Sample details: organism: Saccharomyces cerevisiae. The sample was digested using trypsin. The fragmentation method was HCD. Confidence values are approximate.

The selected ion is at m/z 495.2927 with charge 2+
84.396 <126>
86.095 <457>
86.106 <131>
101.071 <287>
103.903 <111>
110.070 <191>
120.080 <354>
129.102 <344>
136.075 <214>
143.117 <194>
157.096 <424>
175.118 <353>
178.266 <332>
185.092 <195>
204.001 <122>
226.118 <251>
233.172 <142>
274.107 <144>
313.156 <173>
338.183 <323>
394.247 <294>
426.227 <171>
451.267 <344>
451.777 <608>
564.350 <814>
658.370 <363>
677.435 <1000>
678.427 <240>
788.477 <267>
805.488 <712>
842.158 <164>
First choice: SPQLLIYR
Estimated confidence: possible, 50%
Close rivals: SPQILIYR (possible, 50%)
The I/L forms fit the peaks equally well.
Matched peaks (best match):
L/I immonium: 86.095
Q immonium: 101.071
Y immonium: 136.075
a2: 157.096
y1: 175.118
b2: 185.092
int PQ: 226.118
b3: 313.156
y2: 338.183
y3: 451.267
y7++: 451.777
y4: 564.350
y5: 677.435
y6-NH3: 788.477
y6: 805.488